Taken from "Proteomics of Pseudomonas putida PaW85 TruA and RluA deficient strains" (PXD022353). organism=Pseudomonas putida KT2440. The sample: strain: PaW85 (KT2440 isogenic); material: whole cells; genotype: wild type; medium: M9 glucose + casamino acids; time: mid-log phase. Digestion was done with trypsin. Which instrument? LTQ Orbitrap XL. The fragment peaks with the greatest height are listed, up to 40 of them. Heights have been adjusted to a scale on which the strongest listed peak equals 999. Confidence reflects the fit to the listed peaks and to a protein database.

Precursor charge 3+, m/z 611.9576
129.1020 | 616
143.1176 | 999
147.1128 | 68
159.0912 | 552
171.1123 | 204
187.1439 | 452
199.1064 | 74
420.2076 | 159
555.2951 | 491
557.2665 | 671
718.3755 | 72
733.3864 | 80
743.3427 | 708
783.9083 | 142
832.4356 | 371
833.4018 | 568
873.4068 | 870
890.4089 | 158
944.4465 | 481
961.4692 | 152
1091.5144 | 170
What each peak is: 129.1020 is y1-18 | 147.1128 is y1 | 159.0912 is immonium W | 420.2076 is y4 | 557.2665 is y5 | 743.3427 is y6 | 873.4068 is b7 | 890.4089 is y7 | 944.4465 is b8 | 1091.5144 is b9
Hits:
- RPELDFDAFWHEGSK, probability 90%
Molecular formula: C84H116N22O25
Monoisotopic mass: 1832.8482 Da
Mass error: +1.5 ppm
Share of listed intensity explained: 55%
Cleavages seen: 6 of 14
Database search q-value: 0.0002
Protein match: Methionine--tRNA ligase (metG, Q88NV7)
Location: 271-285
Organism: Pseudomonas putida
Order not shown by the fragments: R1-D7, E12-S14